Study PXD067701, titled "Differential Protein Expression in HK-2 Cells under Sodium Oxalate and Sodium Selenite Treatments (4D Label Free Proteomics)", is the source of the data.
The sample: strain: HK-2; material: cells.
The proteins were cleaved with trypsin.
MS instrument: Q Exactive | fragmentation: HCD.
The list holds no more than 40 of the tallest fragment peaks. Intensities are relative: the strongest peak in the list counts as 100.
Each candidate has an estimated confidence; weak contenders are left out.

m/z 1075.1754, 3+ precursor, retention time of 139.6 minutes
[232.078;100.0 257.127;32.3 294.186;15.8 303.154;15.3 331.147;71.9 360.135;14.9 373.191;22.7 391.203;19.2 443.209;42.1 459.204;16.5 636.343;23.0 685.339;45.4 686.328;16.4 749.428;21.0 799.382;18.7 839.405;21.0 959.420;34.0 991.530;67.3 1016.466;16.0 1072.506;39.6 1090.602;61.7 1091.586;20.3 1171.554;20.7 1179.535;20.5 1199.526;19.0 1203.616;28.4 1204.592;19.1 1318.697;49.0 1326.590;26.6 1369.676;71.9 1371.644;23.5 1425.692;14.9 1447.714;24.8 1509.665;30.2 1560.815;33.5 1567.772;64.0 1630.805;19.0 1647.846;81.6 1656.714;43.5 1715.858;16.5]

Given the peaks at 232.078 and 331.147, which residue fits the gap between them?
The separation is 99.069, consistent with valine (V) at residue mass 99.068.

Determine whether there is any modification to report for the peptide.
The answer is yes: carbamidomethylation on C1, carbamidomethylation on C7 and carbamidomethylation on C21.

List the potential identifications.
C[Carbamidomethyl]AVGAAC[Carbamidomethyl]QPFHFYFPTPTVLC[Carbamidomethyl]NEIWTH (99%)

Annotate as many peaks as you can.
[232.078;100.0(b_2+) 257.127;32.3(y_2+) 294.186;15.8(n/a) 303.154;15.3(a_3+) 331.147;71.9(b_3+) 360.135;14.9(internal AC[Carbamidomethyl]Q) 373.191;22.7(internal QPF) 391.203;19.2(n/a) 443.209;42.1(y_3+) 459.204;16.5(b_5+) 636.343;23.0(n/a) 685.339;45.4(y_5+) 686.328;16.4(n/a) 749.428;21.0(n/a) 799.382;18.7(y_6+) 839.405;21.0(n/a) 959.420;34.0(y_7+) 991.530;67.3(n/a) 1016.466;16.0(n/a) 1072.506;39.6(y_8+) 1090.602;61.7(n/a) 1091.586;20.3(n/a) 1171.554;20.7(y_9+) 1179.535;20.5(n/a) 1199.526;19.0(b_11+) 1203.616;28.4(n/a) 1204.592;19.1(n/a) 1318.697;49.0(n/a) 1326.590;26.6(n/a) 1369.676;71.9(y_11+) 1371.644;23.5(n/a) 1425.692;14.9(n/a) 1447.714;24.8(n/a) 1509.665;30.2(b_13+) 1560.815;33.5(n/a) 1567.772;64.0(y_13+) 1630.805;19.0(n/a) 1647.846;81.6(n/a) 1656.714;43.5(b_14+) 1715.858;16.5(n/a)]

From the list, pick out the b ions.
b2, b3, b5, b11, b13 and b14.